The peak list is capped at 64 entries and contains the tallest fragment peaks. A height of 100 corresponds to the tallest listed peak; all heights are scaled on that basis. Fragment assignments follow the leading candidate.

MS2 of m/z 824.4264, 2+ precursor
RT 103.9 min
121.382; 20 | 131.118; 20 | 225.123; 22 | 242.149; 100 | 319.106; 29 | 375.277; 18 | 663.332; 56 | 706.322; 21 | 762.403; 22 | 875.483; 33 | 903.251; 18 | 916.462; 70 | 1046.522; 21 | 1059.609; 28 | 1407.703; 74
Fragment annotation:
706.322  y6
916.462  y8 +PL
242.149  b2 +IQ
225.123  b2-17
Shortlist:
* IQFTIEPLDLDSEK (prob. 60%)
Measured neutral mass: 1646.838 Da
Probable co-eluting peptide: C(+57.02)SAASLAILVGSVADSK/2 at m/z 824.93, with b3 319.106, y7 663.332, y8 762.403, y9 875.483, y11 1059.609

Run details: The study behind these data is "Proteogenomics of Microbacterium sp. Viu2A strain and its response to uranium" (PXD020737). Biological source: Microbacterium sp. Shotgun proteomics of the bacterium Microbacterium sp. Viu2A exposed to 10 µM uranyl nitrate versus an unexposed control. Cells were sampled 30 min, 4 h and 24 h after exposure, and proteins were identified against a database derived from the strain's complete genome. Recorded for this sample: strain: Viu2A. Protein cleavage by trypsin. Mass spectrometer used: Q Exactive HF.